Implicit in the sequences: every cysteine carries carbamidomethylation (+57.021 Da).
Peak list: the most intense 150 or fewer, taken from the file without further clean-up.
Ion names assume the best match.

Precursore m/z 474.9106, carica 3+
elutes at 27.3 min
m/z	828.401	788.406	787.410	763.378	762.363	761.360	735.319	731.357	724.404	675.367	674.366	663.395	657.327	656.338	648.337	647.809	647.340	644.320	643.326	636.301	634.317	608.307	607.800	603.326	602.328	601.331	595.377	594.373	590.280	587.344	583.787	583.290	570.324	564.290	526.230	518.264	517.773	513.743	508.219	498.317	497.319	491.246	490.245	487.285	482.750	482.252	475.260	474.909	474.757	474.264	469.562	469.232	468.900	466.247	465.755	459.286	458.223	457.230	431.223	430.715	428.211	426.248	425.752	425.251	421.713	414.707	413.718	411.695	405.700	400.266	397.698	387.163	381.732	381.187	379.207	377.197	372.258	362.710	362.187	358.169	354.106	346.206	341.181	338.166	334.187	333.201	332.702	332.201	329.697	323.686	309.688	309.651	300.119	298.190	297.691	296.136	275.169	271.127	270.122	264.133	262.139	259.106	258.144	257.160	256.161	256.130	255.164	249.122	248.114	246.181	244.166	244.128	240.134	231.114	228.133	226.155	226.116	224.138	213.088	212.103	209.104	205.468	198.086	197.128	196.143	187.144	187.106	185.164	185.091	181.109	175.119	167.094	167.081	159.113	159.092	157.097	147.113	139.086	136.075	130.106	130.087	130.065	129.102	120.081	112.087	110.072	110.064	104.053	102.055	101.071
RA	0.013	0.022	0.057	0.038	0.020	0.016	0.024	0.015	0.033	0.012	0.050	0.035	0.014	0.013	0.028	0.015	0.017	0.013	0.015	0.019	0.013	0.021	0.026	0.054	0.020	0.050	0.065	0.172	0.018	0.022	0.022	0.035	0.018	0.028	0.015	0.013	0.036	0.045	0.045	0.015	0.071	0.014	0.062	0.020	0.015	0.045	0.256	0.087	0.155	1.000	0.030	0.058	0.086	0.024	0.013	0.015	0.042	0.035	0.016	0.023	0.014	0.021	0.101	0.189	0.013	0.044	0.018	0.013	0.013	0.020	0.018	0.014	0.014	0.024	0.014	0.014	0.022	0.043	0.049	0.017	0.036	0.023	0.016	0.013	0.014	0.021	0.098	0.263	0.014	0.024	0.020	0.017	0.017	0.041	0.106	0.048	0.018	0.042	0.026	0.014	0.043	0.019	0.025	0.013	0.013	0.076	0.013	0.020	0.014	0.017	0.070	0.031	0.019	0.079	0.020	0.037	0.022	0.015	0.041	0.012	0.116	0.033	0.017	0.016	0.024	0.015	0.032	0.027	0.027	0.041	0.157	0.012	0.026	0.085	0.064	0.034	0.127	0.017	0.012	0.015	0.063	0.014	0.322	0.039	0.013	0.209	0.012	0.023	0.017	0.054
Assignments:
147.113 → y1
244.166 → y2
372.258 → y3
487.285 → y4
601.331 → y5
787.410 → y6
564.290 → y9(2+)
607.800 → y10(2+)
643.326 → y11(2+)
209.104 → b2
296.136 → b3
508.219 → b5
636.301 → b6
411.695 → b7(2+)
526.230 → b9(2+)
590.280 → b10(2+)
129.102 → y1-H2O
130.087 → y1-NH3
226.155 → y2-H2O
634.317 → y11-H2O(2+)
309.651 → b6-H2O(2+)
181.109 → a2
468.900 → p-H2O(3+)
474.909 → p(3+)
256.130 → int. ASP
300.119 → int. SPD
341.181 → int. PDK
358.169 → int. NDK
428.211 → int. SPDK
110.072 → immonium H
159.092 → immonium W
130.106 → y1-H2O isotope
469.232 → p-H2O(3+) isotope
469.562 → p-H2O(3+) 2nd isotope
788.406 → y6 isotope
Ranking:
  HASPDKWNDKPK (prob. 99%)
Modifications: none | Precursor error: +3.4 ppm | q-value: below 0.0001 | Taxon: Homo sapiens | Precursor neutral mass: 1421.710 Da

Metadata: Sample source (organism): Homo sapiens. Protease: trypsin. The instrument was Q Exactive HF, and the fragmentation method was HCD.